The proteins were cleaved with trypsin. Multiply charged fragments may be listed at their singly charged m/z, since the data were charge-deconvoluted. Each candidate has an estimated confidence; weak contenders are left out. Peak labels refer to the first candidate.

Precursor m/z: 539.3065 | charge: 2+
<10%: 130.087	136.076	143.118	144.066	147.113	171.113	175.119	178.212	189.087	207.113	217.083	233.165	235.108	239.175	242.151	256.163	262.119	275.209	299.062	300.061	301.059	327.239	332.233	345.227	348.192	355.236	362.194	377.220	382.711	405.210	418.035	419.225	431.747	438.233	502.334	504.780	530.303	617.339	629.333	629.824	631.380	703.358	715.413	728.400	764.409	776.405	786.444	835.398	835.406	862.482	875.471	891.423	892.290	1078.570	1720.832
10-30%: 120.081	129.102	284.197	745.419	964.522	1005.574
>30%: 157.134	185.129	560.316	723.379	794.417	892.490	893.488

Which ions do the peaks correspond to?
m/z 175.119: y1 +R
m/z 345.227: y3 +AV
m/z 560.316: y6 +GGT
m/z 723.379: y7 +Y
m/z 362.194: y7++
m/z 794.417: y8 +A
m/z 893.488: y9 +V
m/z 964.522: y10 +A
m/z 185.129: b2 +IA
m/z 284.197: b3 +V
m/z 355.236: b4 +A
m/z 776.405: y8-H2O
m/z 875.471: y9-H2O
m/z 157.134: a2
m/z 327.239: a4
m/z 530.303: prec-H2O++
m/z 143.118: internal AV-CO
m/z 171.113: internal AV
m/z 207.113: internal AY-CO
m/z 235.108: internal AY
m/z 242.151: internal AVA
m/z 136.076: imm(Y)

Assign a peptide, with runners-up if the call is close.
IAVAYGGTAVR, probability 0.99